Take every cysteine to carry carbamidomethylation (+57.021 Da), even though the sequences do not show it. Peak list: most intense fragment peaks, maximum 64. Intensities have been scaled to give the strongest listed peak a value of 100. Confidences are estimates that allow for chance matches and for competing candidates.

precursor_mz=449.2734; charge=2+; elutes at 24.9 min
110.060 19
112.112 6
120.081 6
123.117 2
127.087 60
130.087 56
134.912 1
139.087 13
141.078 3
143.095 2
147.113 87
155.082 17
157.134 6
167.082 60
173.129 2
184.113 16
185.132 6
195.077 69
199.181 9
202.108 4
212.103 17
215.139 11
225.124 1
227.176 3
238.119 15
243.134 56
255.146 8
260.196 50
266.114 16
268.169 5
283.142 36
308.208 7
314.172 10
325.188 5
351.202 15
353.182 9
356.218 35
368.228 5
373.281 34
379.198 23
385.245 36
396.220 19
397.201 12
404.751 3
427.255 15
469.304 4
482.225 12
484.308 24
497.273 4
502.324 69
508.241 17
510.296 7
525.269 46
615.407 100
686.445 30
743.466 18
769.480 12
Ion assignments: 147.113 (y1 +K), 260.196 (y2 +I), 373.281 (y3 +L), 502.324 (y4 +E), 615.407 (y5 +L), 308.208 (y5^2+), 686.445 (y6 +A), 743.466 (y7 +G), 155.082 (b1 +(+26.02)-Q), 212.103 (b2 +G), 283.142 (b3 +A), 396.220 (b4 +L), 525.269 (b5 +E), 130.087 (y1-NH3), 484.308 (y4-H2O), 195.077 (b2-NH3), 266.114 (b3-NH3), 379.198 (b4-NH3), 508.241 (b5-NH3), 127.087 (a1), 255.146 (a3), 368.228 (a4), 497.273 (a5), 199.181 (int(LI-CO)), 215.139 (int(LE-CO)), 225.124 (int(LE-H2O)), 227.176 (int(LI)), 243.134 (int(LE)), 314.172 (int(ALE)), 356.218 (int(LEL)), 427.255 (int(ALEL)), 469.304 (int(LELI))
Ranked matches:
1. (+26.02)-QGALELIK: 90%
Calculated monoisotopic mass: 896.5331 Da | Precursor error: -1.0 ppm | Matched intensity: 78% | Backbone bonds with an ion: 7 of 7 | Taxon: Homo sapiens | Measured neutral mass: 896.532 Da | Order taken from the database: none

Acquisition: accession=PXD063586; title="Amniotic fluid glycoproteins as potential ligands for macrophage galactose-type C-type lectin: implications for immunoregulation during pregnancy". Taxon: Homo sapiens. Sample details: material: amniotic fluid. The protein sample was treated with trypsin for digestion. The instrument used was Orbitrap Exploris 480.